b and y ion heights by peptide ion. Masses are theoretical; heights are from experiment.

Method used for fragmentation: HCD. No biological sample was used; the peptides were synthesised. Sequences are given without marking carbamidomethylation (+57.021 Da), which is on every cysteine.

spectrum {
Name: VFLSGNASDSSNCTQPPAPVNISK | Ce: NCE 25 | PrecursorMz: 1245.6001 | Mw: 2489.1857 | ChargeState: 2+
[234.145,235] y2,
[247.144,228] b2,
[461.272,288] y4,
[657.393,2213] y6,
[825.483,308] y8,
[922.536,10000] y9,
[1050.594,208] y10,
[1122.532,227] y22²⁺,
[1151.642,255] y11,
[1311.673,371] y12,
[1568.665,2277] b15,
[1599.780,252] y15,
[1801.839,244] y17,
[1833.807,368] b18
}

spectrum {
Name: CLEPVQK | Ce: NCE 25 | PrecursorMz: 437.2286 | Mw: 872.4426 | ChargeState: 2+
[147.113,2311] y1,
[236.150,147] y4²⁺,
[274.122,5991] b2,
[275.171,1812] y2,
[300.671,33] y5²⁺,
[357.213,117] y6²⁺,
[374.240,468] y3,
[403.165,4062] b3,
[471.293,9976] y4,
[500.217,312] b4,
[599.286,802] b5,
[600.335,10000] y5,
[713.419,1895] y6,
[727.344,619] b6
}

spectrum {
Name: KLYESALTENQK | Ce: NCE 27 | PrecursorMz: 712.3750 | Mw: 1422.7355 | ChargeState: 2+
[147.113,1744] y1,
[242.186,3470] b2,
[275.171,1145] y2,
[389.214,3155] y3,
[405.250,1977] b3,
[518.257,1705] y4,
[534.292,1893] b4,
[575.293,412] b10²⁺,
[591.786,307] y10²⁺,
[619.305,4301] y5,
[621.324,1025] b5,
[639.322,651] b11²⁺,
[648.328,507] y11²⁺,
[692.361,1742] b6,
[732.389,2936] y6,
[803.426,2500] y7,
[805.445,2472] b7,
[890.458,5727] y8,
[906.493,1150] b8,
[1019.500,4197] y9,
[1035.536,1775] b9,
[1149.579,1177] b10,
[1182.564,10000] y10,
[1277.637,979] b11,
[1295.648,4186] y11
}

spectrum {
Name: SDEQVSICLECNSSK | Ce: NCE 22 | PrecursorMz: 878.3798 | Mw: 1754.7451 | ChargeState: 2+
[460.167,2300] b4,
[559.236,4785] b5,
[595.250,989] y5,
[712.829,923] y12²⁺,
[724.293,1144] y6,
[759.352,848] b7,
[837.377,2301] y7,
[997.408,6572] y8,
[1110.492,1277] y9,
[1197.524,10000] y10,
[1296.592,2974] y11
}

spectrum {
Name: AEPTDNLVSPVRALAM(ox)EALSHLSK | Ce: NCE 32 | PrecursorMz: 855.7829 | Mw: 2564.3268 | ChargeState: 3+
[147.113,1432] y1,
[201.087,2839] b2,
[234.145,2004] y2,
[347.229,1292] y3,
[484.288,1152] y4,
[571.320,2363] y5,
[640.336,1042] b12²⁺,
[741.341,1101] b7,
[755.441,1152] y7,
[819.953,2163] y15²⁺,
[863.469,10000] y16²⁺,
[913.004,9722] y17²⁺,
[969.546,1649] y18²⁺,
[1026.567,3335] y19²⁺,
[1084.081,3621] y20²⁺,
[1134.604,2520] y21²⁺,
[1183.131,4161] y22²⁺
}

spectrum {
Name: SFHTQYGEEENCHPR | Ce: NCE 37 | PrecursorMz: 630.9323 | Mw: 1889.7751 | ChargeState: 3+
[175.119,2142] y1,
[205.119,250] y3²⁺,
[272.172,10000] y2,
[285.134,1226] y4²⁺,
[342.156,302] y5²⁺,
[372.167,2471] b3,
[406.677,226] y6²⁺,
[409.231,2417] y3,
[473.214,1384] b4,
[569.261,3037] y4,
[601.273,1597] b5,
[645.762,243] y10²⁺,
[683.304,4521] y5,
[764.336,315] b6,
[812.347,3262] y6,
[821.358,935] b7,
[941.389,2130] y7,
[950.400,847] b8,
[1070.432,677] y8,
[1079.443,715] b9,
[1127.453,2233] y9,
[1290.517,1420] y10,
[1418.575,267] y11
}

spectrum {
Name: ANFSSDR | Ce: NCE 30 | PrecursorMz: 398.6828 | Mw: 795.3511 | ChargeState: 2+
[175.119,3950] y1,
[186.087,5142] b2,
[290.146,247] y2,
[377.178,6655] y3,
[464.210,9287] y4,
[611.278,10000] y5,
[725.321,954] y6
}

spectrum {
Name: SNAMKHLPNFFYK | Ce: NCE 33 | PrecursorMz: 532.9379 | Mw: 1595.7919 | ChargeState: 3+
[147.113,2234] y1,
[202.082,3726] b2,
[229.126,87] y3²⁺,
[273.119,1451] b3,
[310.176,2303] y2,
[404.160,474] b4,
[408.208,3831] y6²⁺,
[457.245,1277] y3,
[497.250,159] b9²⁺,
[533.279,3062] y8²⁺,
[570.785,419] b10²⁺,
[597.327,775] y9²⁺,
[604.313,1619] y4,
[644.319,234] b11²⁺,
[662.847,692] y10²⁺,
[669.314,1715] b6,
[698.366,2783] y11²⁺,
[718.356,2069] y5,
[755.387,673] y12²⁺,
[782.398,1469] b7,
[815.409,10000] y6,
[928.493,2129] y7,
[1065.552,1653] y8
}

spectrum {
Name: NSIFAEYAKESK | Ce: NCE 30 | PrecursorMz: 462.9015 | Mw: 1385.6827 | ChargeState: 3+
[147.113,2111] y1,
[202.082,2729] b2,
[234.145,3030] y2,
[281.663,202] y5²⁺,
[315.166,1100] b3,
[363.187,2288] y3,
[363.195,2288] y6²⁺,
[427.716,1704] y7²⁺,
[491.282,1786] y4,
[536.769,10000] y9²⁺,
[562.320,2781] y5,
[593.311,1855] y10²⁺,
[636.827,1205] y11²⁺,
[725.383,5640] y6,
[854.425,4500] y7,
[925.463,4314] y8,
[1072.531,1102] y9
}

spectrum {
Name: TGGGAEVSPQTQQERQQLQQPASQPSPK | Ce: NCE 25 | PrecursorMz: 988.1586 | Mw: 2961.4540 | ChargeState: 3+
[159.076,149] b2,
[216.098,145] b3,
[244.166,681] y2,
[273.119,515] b4,
[331.198,83] y3,
[344.156,1345] b5,
[428.250,1530] y4,
[473.199,2062] b6,
[556.309,71] y5,
[572.267,2090] b7,
[643.341,343] y6,
[659.299,1234] b8,
[714.378,118] y7,
[796.929,367] y14²⁺,
[811.431,2783] y8,
[827.893,88] b16²⁺,
[861.450,503] y15²⁺,
[884.411,208] b10,
[891.922,277] b17²⁺,
[925.479,777] y16²⁺,
[939.489,809] y9,
[948.464,417] b18²⁺,
[985.458,102] b11,
[989.509,1081] y17²⁺,
[1012.493,382] b19²⁺,
[1040.032,836] y18²⁺,
[1067.548,655] y10,
[1076.522,395] b20²⁺,
[1104.062,268] y19²⁺,
[1113.517,113] b12,
[1152.588,9087] y20²⁺,
[1180.632,528] y11,
[1196.104,10000] y21²⁺,
[1245.638,3909] y22²⁺,
[1308.691,168] y12,
[1310.160,1959] y23²⁺,
[1345.678,257] y24²⁺,
[1374.189,96] y25²⁺
}

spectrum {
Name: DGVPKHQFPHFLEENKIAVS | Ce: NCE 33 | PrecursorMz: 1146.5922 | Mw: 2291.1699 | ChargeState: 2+
[272.124,2303] b3,
[517.334,1122] y5,
[645.823,1943] b11²⁺,
[762.389,4619] b7,
[766.886,3120] b13²⁺,
[831.407,3726] b14²⁺,
[888.429,4302] b15²⁺,
[909.458,8164] b8,
[952.476,10000] b16²⁺,
[1009.018,3735] b17²⁺,
[1011.034,3374] y17²⁺,
[1044.537,8037] b18²⁺,
[1089.079,2080] y19²⁺,
[1094.071,6719] b19²⁺,
[1143.569,2402] b10,
[1290.638,1257] b11,
[1383.727,1002] y12
}